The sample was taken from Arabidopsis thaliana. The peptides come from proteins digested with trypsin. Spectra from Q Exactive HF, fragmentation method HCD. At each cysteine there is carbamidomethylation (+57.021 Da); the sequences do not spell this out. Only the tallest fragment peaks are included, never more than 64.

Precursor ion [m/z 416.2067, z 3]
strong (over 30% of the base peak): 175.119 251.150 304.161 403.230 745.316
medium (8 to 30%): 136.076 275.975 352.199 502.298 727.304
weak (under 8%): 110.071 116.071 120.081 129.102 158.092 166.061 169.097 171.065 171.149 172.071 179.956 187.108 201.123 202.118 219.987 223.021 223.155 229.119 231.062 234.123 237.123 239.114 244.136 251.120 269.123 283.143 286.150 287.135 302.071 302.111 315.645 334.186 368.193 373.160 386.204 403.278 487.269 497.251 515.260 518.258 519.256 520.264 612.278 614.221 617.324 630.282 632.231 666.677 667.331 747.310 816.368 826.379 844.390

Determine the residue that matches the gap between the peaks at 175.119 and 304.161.
The gap equals 129.042 and corresponds to glutamate (E), which has a residue mass of 129.043.

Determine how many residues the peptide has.
The peptide is 10 residues long.

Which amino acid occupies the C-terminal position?
Arginine [R].

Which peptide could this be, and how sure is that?
LHTYDDVVER 0.99

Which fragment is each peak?
110.071 [imm H]; 136.076 [imm Y]; 158.092 [y1-NH3]; 175.119 [y1]; 201.123 [internal-VE-CO]; 202.118 [y3++]; 223.155 [a2]; 229.119 [internal-VE]; 231.062 [internal-DD]; 239.114 [internal-HT]; 251.150 [b2]; 286.150 [y2-H2O]; 287.135 [y2-NH3]; 304.161 [y2]; 315.645 [b5++]; 334.186 [b3-H2O]; 352.199 [b3]; 373.160 [b6++]; 386.204 [y3-NH3]; 403.230 [y3]; 487.269 [a4]; 497.251 [b4-H2O]; 502.298 [y4]; 515.260 [b4]; 612.278 [b5-H2O]; 617.324 [y5]; 630.282 [b5]; 727.304 [b6-H2O]; 745.316 [b6]; 826.379 [b7-H2O]; 844.390 [b7]

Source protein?
Ubiquitin C-terminal hydrolase 13 (UBP13, Q84WU2), residues 823 to 832; it is shared, with other genes numbering 3.

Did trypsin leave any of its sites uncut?
No site was missed.

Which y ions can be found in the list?
y1, y2, y3, y4 and y5.